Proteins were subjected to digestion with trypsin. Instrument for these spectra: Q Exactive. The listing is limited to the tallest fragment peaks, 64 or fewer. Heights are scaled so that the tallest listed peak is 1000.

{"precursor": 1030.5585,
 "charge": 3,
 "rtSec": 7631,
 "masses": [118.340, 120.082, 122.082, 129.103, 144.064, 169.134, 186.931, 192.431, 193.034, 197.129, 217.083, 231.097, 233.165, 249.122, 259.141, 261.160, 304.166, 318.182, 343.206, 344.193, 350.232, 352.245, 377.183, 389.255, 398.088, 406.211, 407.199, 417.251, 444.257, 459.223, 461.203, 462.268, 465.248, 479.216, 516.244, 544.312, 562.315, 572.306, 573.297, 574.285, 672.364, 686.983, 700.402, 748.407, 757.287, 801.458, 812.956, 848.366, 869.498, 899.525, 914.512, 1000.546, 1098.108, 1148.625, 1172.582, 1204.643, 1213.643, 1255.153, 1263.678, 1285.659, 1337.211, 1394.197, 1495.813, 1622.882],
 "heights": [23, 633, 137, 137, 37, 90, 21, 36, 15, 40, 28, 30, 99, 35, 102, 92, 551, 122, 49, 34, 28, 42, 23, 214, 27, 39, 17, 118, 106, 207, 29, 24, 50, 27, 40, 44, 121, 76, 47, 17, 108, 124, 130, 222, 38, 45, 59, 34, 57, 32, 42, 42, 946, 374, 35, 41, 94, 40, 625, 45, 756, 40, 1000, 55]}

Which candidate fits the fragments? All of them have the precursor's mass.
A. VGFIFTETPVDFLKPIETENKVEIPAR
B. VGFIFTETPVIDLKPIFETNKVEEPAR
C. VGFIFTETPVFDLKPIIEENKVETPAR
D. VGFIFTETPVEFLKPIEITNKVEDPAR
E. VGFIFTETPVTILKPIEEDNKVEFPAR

Select C (VGFIFTETPVFDLKPIIEENKVETPAR). Matched b and y ions stand at 10 for A, 10 for B, 15 for C, 8 for D and 8 for E.

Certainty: firm, 99%
Annotation: 343.206 is y3, 444.257 is y4, 573.297 is y5, 672.364 is y6, 914.512 is y8, 1172.582 is y10, 1285.659 is y11, 1495.813 is y13, 748.407 is y13++, 1098.108 is y19++, 1148.625 is y20++, 1263.678 is y22++, 1337.211 is y23++, 304.166 is b3, 417.251 is b4, 1204.643 is y21-NH3++, 1255.153 is y22-NH3++, 129.103 is a2, 389.255 is a4, 169.134 is int PV-CO, 197.129 is int PV, 231.097 is int TE, 233.165 is int FI-CO, 249.122 is int FT, 261.160 is int FI, 318.182 is int GFI, 459.223 is int PVFD, 465.248 is int GFIF, 479.216 is int FTET, 572.306 is int PVFDL, 700.402 is int PVFDLK, 120.082 is imm(F)